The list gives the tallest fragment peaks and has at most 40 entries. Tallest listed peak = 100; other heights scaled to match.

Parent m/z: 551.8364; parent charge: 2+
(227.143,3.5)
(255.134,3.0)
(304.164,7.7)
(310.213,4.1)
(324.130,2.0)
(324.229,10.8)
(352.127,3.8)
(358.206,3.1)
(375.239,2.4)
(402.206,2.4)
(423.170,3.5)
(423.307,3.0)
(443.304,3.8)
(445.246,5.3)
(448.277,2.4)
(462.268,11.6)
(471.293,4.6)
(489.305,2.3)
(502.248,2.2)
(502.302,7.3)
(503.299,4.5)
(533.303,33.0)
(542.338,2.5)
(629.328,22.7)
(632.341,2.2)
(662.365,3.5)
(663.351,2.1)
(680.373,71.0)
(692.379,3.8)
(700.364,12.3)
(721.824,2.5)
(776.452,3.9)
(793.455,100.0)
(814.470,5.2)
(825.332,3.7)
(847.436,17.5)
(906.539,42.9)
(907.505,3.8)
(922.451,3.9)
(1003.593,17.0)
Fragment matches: 375.239 (y3), 462.268 (y4), 533.303 (y5), 680.373 (y6), 793.455 (y7), 906.539 (y8), 1003.593 (y9), 502.302 (y9++), 310.213 (b3), 358.206 (y3-NH3), 445.246 (y4-NH3), 662.365 (y6-H2O), 663.351 (y6-NH3), 324.229 (int PIL), 471.293 (int PILF), 542.338 (int PILFA)
Suggested sequence: VPILFASTVR
Confidence: 99%
Elemental formula: C52H87N13O13; Monoisotopic mass: 1101.6546 Da; Precursor error: +3.3 ppm; Cleavages seen: 7 of 9; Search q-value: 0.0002; Protein: Long-chain fatty acid transport protein 4 (SLC27A4, Q6P1M0); Precursor neutral mass: 1101.658 Da; Specificity: one end was not made by the enzyme

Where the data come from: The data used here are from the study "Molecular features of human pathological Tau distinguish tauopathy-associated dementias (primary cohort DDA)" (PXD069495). Sample species: Homo sapiens. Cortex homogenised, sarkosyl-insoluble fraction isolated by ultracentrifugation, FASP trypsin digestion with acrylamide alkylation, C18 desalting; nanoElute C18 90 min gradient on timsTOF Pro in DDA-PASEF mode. Sample conditions: material: cerebral cortex; clinical group: Alzheimer disease; extract: sarkosyl-insoluble fraction. Digest: trypsin. Mass spectrometer used: timsTOF Pro.